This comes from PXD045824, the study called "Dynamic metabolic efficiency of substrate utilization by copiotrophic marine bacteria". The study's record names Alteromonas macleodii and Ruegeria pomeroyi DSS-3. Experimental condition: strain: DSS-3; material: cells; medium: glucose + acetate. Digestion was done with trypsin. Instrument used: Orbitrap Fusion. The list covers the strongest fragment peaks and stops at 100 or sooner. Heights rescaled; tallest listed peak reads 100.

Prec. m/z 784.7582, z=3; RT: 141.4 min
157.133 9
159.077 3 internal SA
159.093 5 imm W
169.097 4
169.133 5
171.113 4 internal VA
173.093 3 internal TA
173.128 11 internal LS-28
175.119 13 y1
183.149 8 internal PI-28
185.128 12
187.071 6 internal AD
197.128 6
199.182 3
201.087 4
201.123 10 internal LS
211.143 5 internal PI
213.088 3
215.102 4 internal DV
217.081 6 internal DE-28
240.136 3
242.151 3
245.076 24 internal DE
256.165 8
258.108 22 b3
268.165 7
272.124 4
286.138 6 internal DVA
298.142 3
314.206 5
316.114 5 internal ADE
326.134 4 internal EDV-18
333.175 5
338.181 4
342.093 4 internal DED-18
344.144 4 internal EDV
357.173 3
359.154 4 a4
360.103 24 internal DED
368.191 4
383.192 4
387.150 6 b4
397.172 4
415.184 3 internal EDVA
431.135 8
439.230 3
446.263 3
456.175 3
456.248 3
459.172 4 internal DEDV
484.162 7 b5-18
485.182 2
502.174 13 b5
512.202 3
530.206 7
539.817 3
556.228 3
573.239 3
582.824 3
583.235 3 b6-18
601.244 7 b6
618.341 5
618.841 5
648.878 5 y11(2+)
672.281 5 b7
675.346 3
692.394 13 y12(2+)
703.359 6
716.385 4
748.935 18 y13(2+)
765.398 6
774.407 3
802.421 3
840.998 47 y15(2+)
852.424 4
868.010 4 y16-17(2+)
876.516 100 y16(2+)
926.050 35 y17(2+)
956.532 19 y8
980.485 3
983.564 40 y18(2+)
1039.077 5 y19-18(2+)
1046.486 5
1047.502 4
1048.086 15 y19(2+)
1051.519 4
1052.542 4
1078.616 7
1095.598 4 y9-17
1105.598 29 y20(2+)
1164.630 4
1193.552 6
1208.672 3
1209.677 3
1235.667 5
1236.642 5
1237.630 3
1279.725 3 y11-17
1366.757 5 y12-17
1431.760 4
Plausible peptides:
#1 AADEDVAIALSALRPIVNWTAR (very high, 99%)
PTMs: none; Precursor mass error: -3.0 ppm; Cleavages seen: 11 of 21; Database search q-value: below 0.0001; From protein: Type I secretion outer membrane protein, TolC family (SPO1240, Q5LU19); Protein's organism: Ruegeria pomeroyi
Probably mixed in: ALAEAYPAAQAVFDEVDAALGEK (3+, m/z 783.72): b2 185.128, b3 256.165, y3 333.175, y4 446.263, y7 703.359